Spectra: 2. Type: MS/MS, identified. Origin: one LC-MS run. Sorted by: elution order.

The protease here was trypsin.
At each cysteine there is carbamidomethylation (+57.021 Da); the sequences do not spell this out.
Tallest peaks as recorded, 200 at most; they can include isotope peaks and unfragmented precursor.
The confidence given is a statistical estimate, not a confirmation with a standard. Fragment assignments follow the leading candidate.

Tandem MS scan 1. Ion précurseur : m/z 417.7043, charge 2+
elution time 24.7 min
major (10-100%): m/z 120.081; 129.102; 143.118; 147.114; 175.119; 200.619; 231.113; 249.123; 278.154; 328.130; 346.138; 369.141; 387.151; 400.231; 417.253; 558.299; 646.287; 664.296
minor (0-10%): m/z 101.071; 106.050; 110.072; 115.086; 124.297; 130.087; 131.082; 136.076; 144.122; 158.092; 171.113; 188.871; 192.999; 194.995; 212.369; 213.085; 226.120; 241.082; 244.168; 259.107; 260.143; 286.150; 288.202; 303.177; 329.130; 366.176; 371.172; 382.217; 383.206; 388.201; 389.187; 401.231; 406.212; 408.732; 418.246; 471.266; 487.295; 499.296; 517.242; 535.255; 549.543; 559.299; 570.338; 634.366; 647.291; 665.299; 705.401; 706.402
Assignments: y1 147.11, y2 278.15, y3 406.21, y4 535.26, y5 664.30, b2 171.11, y1-H2O 129.10, y1-NH3 130.09, y2-H2O 260.14, y3-H2O 388.20, y3-NH3 389.19, y4-H2O 517.24, y5-H2O 646.29, a2 143.12, int(EEQ-H2O) 369.14, int(EEQ) 387.15, imm Q 101.07, a2 M+1 144.12, y5-H2O M+1 647.29, y5 M+1 665.30
First choice: GIEEQMK (prob. 0.95)
Calculated monoisotopic mass: 833.3953 Da
Precursor neutral mass: 833.394 Da

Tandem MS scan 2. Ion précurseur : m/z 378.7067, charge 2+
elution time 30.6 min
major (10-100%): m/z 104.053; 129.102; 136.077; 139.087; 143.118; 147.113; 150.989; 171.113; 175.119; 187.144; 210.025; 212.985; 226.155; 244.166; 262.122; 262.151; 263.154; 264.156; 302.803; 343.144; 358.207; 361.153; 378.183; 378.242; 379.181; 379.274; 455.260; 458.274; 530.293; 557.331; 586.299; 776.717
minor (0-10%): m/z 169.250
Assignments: y1 147.11, y2 244.17, y3 358.21, y4 455.26, y5 586.30, b2 171.11, y1-H2O 129.10, y2-H2O 226.16, a2 143.12, int(MPN) 343.14, imm M 104.05
First choice: GLMPNPK (prob. 0.95)
Calculated monoisotopic mass: 755.4000 Da
Precursor neutral mass: 755.399 Da